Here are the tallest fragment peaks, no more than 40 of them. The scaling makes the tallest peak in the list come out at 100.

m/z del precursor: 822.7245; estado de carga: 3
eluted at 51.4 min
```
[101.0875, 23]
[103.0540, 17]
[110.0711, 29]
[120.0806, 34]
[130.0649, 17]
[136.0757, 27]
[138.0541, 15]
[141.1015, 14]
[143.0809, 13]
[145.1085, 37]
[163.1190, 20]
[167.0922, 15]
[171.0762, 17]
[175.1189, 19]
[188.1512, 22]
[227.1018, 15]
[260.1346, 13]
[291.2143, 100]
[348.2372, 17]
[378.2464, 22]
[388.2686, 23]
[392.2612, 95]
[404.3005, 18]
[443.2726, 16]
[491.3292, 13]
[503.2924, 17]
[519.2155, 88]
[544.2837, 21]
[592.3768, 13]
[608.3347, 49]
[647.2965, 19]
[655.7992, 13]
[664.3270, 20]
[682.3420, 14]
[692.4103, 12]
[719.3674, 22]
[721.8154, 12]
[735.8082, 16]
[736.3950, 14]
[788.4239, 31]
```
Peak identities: 291.21 y1; 392.26 y2; 608.33 y4; 736.40 y5; 788.42 y10(2+); 260.13 b1; 519.22 b4; 655.80 b9(2+); 735.81 b10(2+); 503.29 y3-H2O; 719.37 y5-NH3; 120.08 imm F; 145.11 cleaved tag
Matches:
1. [+144.1021]-N[+0.9840]GSDC[+57.0215]PDK[+144.1021]FC[+57.0215]LFQSETK[+144.1021] (high, 98%)
Modified residues: an iTRAQ 4-plex tag on the N-terminus, deamidation on N1, carbamidomethylation on C5, an iTRAQ 4-plex tag on K8, carbamidomethylation on C10 and an iTRAQ 4-plex tag on K17 | Molecular formula: C97[13C]9H164N25[15N]3O35S2 | Mass error: -2.1 ppm | Backbone bonds with an ion: 9 of 16 | Protein: Lactotransferrin (LTF, P02788) | Location: 642-658 | Precursor neutral mass: 2465.152 Da | Order taken from the database: G2-D4, C5-D7, K8-F9, L11-F12, S14-E15

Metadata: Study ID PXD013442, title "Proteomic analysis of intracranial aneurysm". Source species: Homo sapiens. Sample details: material: brain vessel tissue; groups in itraq mix: control and three intracranial aneurysm subgroups (pooled). Proteolysis was carried out with trypsin. Spectra from LTQ Orbitrap, fragmentation method HCD.